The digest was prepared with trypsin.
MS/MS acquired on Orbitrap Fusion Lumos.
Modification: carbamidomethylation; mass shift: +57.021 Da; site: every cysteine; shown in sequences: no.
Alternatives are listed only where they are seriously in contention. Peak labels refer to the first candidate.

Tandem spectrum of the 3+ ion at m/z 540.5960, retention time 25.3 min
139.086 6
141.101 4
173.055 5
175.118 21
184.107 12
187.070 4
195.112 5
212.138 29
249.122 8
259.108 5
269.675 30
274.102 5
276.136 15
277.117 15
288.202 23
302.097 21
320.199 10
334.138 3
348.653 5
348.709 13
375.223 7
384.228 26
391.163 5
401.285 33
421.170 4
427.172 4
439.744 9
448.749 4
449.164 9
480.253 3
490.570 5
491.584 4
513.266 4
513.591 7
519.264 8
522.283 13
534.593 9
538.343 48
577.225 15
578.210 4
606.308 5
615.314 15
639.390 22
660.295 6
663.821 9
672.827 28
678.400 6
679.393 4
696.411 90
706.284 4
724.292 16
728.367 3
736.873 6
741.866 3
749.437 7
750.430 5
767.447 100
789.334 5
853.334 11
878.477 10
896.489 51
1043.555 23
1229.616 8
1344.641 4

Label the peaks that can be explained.
y1 = 175.118, y2 = 288.202, y3 = 401.285, y4 = 538.343, y4 2+ = 269.675, y5 = 639.390, y5 2+ = 320.199, y6 = 696.411, y6 2+ = 348.709, y7 = 767.447, y7 2+ = 384.228, y8 = 896.489, y8 2+ = 448.749, y9 = 1043.555, y9 2+ = 522.283, y11 = 1229.616, y11 2+ = 615.314, y12 = 1344.641, y12 2+ = 672.827, y13 2+ = 736.873, y13 3+ = 491.584, b2 = 276.136, b3 = 391.163, b5 = 577.225, b6 = 724.292, b7 = 853.334, b7 2+ = 427.172, y6-H2O = 678.400, y7-H2O = 749.437, y7-H2O 2+ = 375.223, y8-H2O = 878.477, y8-H2O 2+ = 439.744, y11-H2O 2+ = 606.308, y12-H2O 2+ = 663.821, y13-NH3 2+ = 728.367, b2-CH4SO = 212.138, b2-NH3 = 259.108, b6-CH4SO = 660.295, b6-H2O = 706.284, b7-CH4SO = 789.334, precursor-CH4SO 3+ = 519.264, precursor-H2O 3+ = 534.593, int N[Deamidated]G = 173.055, int GE = 187.070, int EF-CO = 249.122, int EF = 277.117, int N[Deamidated]GE = 302.097, int GEF = 334.138, int N[Deamidated]GEF = 449.164

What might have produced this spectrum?
M[Oxidation]KN[Deamidated]GEFEAGTHILR [0.99]